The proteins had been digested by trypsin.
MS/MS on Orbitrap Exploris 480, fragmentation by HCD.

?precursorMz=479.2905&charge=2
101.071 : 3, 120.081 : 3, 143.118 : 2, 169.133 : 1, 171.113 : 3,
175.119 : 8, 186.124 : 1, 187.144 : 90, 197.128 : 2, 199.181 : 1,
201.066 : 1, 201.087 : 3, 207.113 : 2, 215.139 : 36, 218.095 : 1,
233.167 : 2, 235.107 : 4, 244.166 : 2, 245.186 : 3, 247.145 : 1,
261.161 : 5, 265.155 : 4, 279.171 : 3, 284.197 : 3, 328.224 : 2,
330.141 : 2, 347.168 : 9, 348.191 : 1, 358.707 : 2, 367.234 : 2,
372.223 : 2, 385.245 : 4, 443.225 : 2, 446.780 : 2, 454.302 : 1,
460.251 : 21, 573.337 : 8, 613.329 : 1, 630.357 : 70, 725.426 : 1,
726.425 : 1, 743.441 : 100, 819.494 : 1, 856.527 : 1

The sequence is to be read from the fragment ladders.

The precursor at m/z 479.2905, charge 2+, has a neutral mass of 956.566 Da.

y ions, from the C-terminus, starting at water plus a proton (19.018):
y1 175.119: +156.101 = R
y3 347.168: +172.049 = a gap that could be D + G
y4 460.251: +113.083 = L/I
y5 573.337: +113.086 = L/I
y6 630.357: +57.020 = G
y7 743.441: +113.084 = L/I
y8 856.527: +113.086 = L/I
From the final y ion to the full peptide (MH+): 101.05 = T

Here is the b series, read from the N-terminus and starting from a proton (1.007):
b2 215.139: +214.132 = a gap that could be L/I + T
b3 328.224: +113.085 = L/I
b4 385.245: +57.021 = G

From these steps alone: TLLGLL<172.049>R. L = Leu or Ile.

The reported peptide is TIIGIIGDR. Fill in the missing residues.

GD accounts for the 172.049 gap (calc. 172.048).
The whole peptide comes to 956.565 Da, against 956.566 measured.

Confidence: very high
Fragment annotation: 743.44: y7 | 187.14: a2 | 630.36: y6 | 215.14: b2 | 460.25: y4 | 347.17: y3 | 573.34: y5 | 175.12: y1 | 385.25: b4 | 284.20: internal IIG | 171.11: internal IG | 443.23: y4-NH3 | 367.23: b4-H2O | 143.12: internal IG-CO | 330.14: y3-NH3 | 197.13: b2-H2O | 328.22: b3 | 372.22: y7^2 | 613.33: y6-NH3 | 856.53: y8 | 725.43: y7-H2O